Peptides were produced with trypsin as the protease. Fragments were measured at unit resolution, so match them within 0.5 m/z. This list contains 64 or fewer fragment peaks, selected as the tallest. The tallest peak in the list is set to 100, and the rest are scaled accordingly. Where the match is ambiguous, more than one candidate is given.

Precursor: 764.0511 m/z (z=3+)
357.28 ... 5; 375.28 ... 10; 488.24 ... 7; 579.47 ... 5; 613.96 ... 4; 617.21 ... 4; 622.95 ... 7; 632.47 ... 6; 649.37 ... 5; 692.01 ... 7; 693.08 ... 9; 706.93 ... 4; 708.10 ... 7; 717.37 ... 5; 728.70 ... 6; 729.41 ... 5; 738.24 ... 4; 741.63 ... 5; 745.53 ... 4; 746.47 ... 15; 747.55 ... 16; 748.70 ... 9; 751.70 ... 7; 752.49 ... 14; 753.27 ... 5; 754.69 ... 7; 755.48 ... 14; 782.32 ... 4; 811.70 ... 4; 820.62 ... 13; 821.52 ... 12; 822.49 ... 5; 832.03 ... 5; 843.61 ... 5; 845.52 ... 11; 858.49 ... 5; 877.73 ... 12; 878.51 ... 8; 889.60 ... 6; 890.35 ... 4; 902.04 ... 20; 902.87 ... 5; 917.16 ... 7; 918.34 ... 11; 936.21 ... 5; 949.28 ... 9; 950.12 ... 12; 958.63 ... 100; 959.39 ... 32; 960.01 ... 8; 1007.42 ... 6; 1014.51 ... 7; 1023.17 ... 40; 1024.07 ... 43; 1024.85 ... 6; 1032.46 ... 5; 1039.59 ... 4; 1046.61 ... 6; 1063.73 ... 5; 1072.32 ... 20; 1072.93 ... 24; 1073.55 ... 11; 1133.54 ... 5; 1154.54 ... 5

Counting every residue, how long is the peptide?
Length: 19 residues.

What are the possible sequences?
{"RLEQWTEDVSGMEQLLEVK": "secure"}

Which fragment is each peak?
y3 at 375.28, y4 at 488.24, y6 at 729.41, y7 at 858.49, y9 at 1046.61, y10 at 1133.54, b9^2 at 579.47, b10^2 at 622.95, b14^2 at 845.52, b15^2 at 902.04, b16^2 at 958.63, b17^2 at 1023.17, b18^2 at 1072.93